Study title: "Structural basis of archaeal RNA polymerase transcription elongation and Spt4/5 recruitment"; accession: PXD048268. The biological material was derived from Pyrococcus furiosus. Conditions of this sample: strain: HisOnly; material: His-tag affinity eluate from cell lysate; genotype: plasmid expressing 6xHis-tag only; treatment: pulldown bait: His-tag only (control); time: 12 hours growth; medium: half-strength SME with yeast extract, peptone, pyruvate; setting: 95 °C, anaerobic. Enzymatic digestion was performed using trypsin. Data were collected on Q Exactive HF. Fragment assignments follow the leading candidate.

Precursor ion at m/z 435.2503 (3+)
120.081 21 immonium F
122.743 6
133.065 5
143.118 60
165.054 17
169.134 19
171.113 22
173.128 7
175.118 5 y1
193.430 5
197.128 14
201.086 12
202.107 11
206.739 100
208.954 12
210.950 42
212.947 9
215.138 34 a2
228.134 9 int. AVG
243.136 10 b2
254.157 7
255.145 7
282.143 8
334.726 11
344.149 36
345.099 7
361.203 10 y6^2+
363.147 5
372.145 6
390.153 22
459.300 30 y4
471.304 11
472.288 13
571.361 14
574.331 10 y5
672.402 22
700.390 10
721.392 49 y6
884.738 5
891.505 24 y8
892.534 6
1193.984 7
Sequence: IEAVGIFDGKVR, probability 99%
Mods: none; Molecular formula: C59H98N16O17; Calculated mass: 1302.7296 Da; Error: -0.4 ppm; Explained intensity: 27%; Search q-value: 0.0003; Protein match: Translation initiation factor 5A (eif5a, Q8U1E4); Protein positions: 45-56; Organism: Pyrococcus furiosus; Neutral mass: 1302.729 Da; Order not fixed by the main ion series: I1-E2, A3-V4, G5-I6, G9-V11